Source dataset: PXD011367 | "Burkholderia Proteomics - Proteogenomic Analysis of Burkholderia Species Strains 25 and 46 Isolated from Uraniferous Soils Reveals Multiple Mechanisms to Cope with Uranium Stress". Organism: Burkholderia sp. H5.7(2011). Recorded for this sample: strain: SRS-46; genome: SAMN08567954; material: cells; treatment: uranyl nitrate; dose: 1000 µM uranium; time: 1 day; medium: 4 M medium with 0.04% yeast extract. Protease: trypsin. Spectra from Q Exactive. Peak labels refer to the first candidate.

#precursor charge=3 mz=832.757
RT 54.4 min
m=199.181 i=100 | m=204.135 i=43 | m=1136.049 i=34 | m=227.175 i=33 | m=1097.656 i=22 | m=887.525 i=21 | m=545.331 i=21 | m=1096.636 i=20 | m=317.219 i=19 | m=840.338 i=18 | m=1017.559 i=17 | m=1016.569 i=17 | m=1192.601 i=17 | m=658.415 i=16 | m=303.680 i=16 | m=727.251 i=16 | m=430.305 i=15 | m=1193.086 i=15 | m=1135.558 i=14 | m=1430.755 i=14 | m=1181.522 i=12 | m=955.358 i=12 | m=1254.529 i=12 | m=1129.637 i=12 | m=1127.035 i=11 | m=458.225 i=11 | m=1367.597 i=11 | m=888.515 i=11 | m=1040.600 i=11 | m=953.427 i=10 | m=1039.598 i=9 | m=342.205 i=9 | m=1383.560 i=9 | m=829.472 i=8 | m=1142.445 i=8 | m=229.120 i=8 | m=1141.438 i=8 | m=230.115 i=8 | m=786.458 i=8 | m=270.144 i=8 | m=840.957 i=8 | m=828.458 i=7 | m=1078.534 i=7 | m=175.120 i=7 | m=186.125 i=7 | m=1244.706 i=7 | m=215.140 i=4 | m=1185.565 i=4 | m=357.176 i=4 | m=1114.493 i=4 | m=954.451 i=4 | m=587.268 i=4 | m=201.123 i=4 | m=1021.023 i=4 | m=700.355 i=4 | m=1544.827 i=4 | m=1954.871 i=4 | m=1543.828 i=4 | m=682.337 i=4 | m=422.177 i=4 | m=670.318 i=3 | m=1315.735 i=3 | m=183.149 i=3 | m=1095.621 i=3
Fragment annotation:
  204.14 y2 +GK
  317.22 y3 +I
  430.31 y4 +L
  545.33 y5 +D
  658.42 y6 +I
  786.46 y7 +Q
  887.53 y8 +T
  1016.57 y9 +E
  1129.64 y10 +L
  1315.74 y11 +W
  1430.76 y12 +D
  1543.83 y13 +I
  840.96 y14++ +H
  1135.56 y19++
  227.18 b2 +IL
  342.21 b3 +D
  953.43 b8
  1181.52 b10 +ID
  1367.60 b11 +W
  186.13 y2-H2O
  1127.04 y19-NH3++
  199.18 a2
  201.12 int LD-CO
  229.12 int LD
  230.12 int TQ
  357.18 int QID
  458.23 int TQID
  1544.83 y13 isotope
Leading candidate: ILDDTEEHIDWLETQIDLIGK (confidence 0.99)
Modifications: none
Formula: C111H174N26O39
Calculated monoisotopic mass: 2495.2431 Da
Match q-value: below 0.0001
Precursor neutral mass: 2495.249 Da
Stretches of unproven order: D4-E7, G20-K21